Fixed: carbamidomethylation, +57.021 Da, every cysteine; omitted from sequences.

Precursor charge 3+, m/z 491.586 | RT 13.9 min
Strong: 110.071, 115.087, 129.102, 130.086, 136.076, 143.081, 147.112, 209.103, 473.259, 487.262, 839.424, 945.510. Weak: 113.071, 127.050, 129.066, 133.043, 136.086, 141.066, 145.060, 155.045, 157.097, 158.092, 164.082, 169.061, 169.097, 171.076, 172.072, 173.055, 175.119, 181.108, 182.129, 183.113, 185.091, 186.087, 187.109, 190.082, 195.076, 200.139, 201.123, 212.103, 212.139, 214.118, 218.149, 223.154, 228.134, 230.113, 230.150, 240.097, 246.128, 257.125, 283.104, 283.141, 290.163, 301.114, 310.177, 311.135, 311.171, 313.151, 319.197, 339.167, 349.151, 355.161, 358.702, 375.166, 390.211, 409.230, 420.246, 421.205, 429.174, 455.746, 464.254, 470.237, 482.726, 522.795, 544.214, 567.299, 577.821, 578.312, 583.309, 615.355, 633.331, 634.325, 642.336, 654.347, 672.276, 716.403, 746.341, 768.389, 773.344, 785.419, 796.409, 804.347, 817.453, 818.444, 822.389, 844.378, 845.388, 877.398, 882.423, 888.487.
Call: DGQQVGATTKPTNR
Conf.: very strong, 99%
Other candidates: none
Modified residues: none | Formula: C59H101N21O23 | Share of listed intensity explained: 33% | Order taken from the database: D1-G2, T12-N13
Interpreted peaks: 175.119 -> y1, 390.211 -> y3, 487.262 -> y4, 615.355 -> y5, 716.403 -> y6, 358.702 -> y6^2+, 817.453 -> y7, 409.230 -> y7^2+, 888.487 -> y8, 945.510 -> y9, 473.259 -> y9^2+, 522.795 -> y10^2+, 173.055 -> b2, 301.114 -> b3, 429.174 -> b4, 158.092 -> y1-17, 470.237 -> y4-17, 464.254 -> y9-18^2+, 577.821 -> y11-18^2+, 578.312 -> y11-17^2+, 642.336 -> y12-17^2+, 155.045 -> b2-18, 283.104 -> b3-18, 145.060 -> a2, 212.103 -> internal GAT-18, 228.134 -> internal VGA, 230.113 -> internal GAT, 313.151 -> internal PTN

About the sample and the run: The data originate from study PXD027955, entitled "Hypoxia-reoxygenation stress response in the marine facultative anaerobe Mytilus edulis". Species: Mytilus edulis. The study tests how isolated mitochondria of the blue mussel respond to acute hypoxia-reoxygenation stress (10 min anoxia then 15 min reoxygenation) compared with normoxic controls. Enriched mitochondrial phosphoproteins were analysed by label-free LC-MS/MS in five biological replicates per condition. Conditions of this sample: material: digestive gland mitochondria; extract: phosphoprotein enrichment; treatment: hypoxia-reoxygenation (10 min anoxia, 15 min reoxygenation). Enzyme: trypsin. The instrument was Q Exactive.